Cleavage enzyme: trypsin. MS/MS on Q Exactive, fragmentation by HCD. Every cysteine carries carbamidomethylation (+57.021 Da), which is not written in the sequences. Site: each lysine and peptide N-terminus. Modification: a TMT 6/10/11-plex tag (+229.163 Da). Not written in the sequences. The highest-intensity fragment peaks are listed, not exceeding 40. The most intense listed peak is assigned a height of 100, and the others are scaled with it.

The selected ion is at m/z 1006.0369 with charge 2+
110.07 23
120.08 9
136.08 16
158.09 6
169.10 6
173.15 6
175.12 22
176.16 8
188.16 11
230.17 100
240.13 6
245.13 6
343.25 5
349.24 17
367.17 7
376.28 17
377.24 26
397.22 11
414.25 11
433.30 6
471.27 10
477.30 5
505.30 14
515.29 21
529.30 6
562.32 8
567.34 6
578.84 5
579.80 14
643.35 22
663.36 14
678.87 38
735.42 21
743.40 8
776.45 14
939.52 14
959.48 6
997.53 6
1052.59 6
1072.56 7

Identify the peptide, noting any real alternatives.
FQGTLYLSEVETPAAR - 0.99

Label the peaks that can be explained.
175.12 y1; 414.25 y4; 515.29 y5; 743.40 y7; 959.48 y9; 1072.56 y10; 377.24 b1; 505.30 b2; 562.32 b3; 663.36 b4; 776.45 b5; 939.52 b6; 1052.59 b7; 158.09 y1-NH3; 397.22 y4-NH3; 349.24 a1; 477.30 a2; 997.53 prec-NH3++; 169.10 int. PA; 240.13 int. PAA; 120.08 Imm-F; 136.08 Imm-Y; 230.17 cleaved tag

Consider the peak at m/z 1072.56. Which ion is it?
It is y10 at m/z 1072.56: the last 10 residues (LSEVETPAAR), charge 1+.

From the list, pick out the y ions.
y1, y4, y5, y7, y9 and y10.

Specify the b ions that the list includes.
b1, b2, b3, b4, b5, b6 and b7.